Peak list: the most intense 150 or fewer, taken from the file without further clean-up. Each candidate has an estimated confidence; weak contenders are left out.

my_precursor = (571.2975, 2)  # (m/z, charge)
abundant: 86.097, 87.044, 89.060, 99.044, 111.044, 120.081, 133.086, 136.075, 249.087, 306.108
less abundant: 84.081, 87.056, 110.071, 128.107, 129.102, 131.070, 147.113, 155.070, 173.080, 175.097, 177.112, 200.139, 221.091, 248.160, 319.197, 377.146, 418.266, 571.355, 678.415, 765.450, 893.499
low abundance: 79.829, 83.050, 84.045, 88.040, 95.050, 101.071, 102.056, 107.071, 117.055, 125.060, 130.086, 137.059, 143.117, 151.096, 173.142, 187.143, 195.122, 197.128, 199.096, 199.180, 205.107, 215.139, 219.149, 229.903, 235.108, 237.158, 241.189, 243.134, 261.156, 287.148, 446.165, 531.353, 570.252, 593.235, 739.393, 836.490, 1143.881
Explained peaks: 147.113 is y1, 248.160 is y2, 319.197 is y3, 418.266 is y4, 531.353 is y5, 678.415 is y6, 765.450 is y7, 836.490 is y8, 893.499 is y9, 249.087 is b2, 306.108 is b3, 377.146 is b4, 129.102 is y1-H2O, 130.086 is y1-NH3, 446.165 is b5-H2O, 593.235 is b6-H2O, 221.091 is a2, 235.108 is int(SF), 84.081 is imm. K-NH3, 86.097 is imm. L/I, 120.081 is imm. F, 136.075 is imm. Y
Ranked matches: {"[Formyl]-GYGASFLVATK": "fairly confident, 90%"}
Calculated mass: 1140.5815 Da
Error: -0.9 ppm
Share of listed intensity explained: 47%
Bond coverage: 9 of 10
Protein's organism: Flavobacterium johnsoniae

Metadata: Sample origin: Flavobacterium johnsoniae. Experimental condition: strain: CJ1827 (streptomycin-resistant derivative of ATCC 17061); material: cell lysate; medium: Casitone Yeast Extract (CYE); extract: anti-GFP co-immunoprecipitation after DSSO cross-linking. The peptides come from proteins digested with trypsin. Data acquired on Q Exactive Plus. Fragment m/z values are singly charged equivalents where a charge could be assigned, and as recorded otherwise.